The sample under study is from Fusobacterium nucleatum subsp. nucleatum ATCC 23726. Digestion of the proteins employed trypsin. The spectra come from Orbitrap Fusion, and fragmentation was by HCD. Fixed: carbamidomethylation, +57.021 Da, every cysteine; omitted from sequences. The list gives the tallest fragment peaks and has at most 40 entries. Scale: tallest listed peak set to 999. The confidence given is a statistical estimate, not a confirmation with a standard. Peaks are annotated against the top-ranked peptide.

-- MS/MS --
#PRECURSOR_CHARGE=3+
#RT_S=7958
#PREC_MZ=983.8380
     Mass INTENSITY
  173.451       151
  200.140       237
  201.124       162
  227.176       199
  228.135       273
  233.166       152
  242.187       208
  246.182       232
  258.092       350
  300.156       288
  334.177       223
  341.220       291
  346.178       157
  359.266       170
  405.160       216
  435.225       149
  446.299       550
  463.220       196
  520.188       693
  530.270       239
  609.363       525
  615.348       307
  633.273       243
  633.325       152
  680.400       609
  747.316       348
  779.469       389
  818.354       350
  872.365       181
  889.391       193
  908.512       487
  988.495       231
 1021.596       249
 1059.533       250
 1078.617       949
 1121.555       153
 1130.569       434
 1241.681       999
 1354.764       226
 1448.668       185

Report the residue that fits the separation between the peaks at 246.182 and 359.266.
The interval measures 113.084 and matches leucine or isoleucine (L/I), residue mass 113.084.

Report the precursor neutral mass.
2948.492 Da [(m/z − 1.00728) × 3].

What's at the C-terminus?
K, that is, lysine.

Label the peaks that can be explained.
246.18 is y2 +VK, 359.27 is y3 +L, 446.30 is y4 +S, 609.36 is y5 +Y, 680.40 is y6 +A, 779.47 is y7 +V, 908.51 is y8 +E, 1021.60 is y9 +L, 1078.62 is y10 +G, 1241.68 is y11 +Y, 1354.76 is y12 +I, 242.19 is b2 +KI, 988.50 is b8, 1059.53 is b9 +A, 530.27 is b9^2+, 1130.57 is b10 +A, 1448.67 is b13 +CTG, 200.14 is internal LN-CO, 201.12 is internal SL, 228.14 is internal LN, 258.09 is internal PC, 300.16 is internal GLE, 334.18 is internal IYG, 405.16 is internal PCF, 435.23 is internal AYSL, 463.22 is internal YGLE, 520.19 is internal PCFD, 633.27 is internal PCFDL, 747.32 is internal PCFDLN

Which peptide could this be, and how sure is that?
1) KIPCFDLNAACTGFIYGLEVAYSLVK: very high, 99%

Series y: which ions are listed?
y2, y3, y4, y5, y6, y7, y8, y9, y10, y11 and y12.